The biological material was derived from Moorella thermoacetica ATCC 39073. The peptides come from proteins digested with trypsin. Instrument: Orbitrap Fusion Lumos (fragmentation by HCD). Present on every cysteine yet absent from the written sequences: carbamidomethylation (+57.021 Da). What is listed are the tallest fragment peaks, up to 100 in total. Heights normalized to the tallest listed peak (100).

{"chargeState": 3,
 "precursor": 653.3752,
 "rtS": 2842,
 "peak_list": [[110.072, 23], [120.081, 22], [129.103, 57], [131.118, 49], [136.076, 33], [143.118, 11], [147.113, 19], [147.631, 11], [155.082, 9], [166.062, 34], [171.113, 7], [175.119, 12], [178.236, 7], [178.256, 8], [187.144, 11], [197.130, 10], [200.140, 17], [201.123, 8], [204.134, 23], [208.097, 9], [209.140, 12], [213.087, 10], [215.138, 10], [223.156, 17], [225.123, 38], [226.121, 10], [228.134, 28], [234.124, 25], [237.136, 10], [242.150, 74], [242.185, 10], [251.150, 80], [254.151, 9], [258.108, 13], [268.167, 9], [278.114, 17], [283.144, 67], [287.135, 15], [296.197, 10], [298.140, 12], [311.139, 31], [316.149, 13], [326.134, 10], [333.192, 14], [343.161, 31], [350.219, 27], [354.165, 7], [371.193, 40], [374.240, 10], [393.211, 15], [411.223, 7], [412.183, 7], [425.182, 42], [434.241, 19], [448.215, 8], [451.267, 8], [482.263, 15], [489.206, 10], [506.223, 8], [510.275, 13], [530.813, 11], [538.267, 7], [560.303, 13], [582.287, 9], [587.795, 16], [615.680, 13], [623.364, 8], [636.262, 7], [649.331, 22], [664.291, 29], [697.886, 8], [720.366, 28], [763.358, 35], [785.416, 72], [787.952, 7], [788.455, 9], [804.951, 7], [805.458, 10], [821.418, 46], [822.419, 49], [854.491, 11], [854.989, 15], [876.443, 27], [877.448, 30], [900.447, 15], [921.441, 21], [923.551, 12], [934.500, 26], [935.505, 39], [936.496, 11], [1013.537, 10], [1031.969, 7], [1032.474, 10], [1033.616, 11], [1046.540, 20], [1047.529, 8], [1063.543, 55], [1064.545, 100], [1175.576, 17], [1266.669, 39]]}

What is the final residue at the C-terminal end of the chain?
K (lysine).

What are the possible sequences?
IHVTLKPGVLDPQGEAVGK
Confidence in the match: 99%
Could also be: nothing close

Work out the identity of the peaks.
ion	m/z
y1 +K	147.113
y2 +G	204.134
y4 +AV	374.240
y6 +GE	560.303
y8 +PQ	785.416
y8 2+	393.211
y9 +D	900.447
y10 +L	1013.537
y13 +PGV	1266.669
y14 2+ +K	697.886
y16 2+ +TL	804.951
y17 2+ +V	854.491
y18 3+ +H	615.680
b2 +IH	251.150
b3 +V	350.219
b4 +T	451.267
y1-H2O	129.103
a2	223.156
imm. H	110.072
y16 2+ M+1	805.458
y17 2+ M+1	854.989
Probably co-isolated: LQELTASQTWK (2+), giving b2 242.150, y2 333.192, b3 371.193, y3 434.241, y5 649.331, y6 720.366, y7 821.418, y8 934.500, y9 1063.543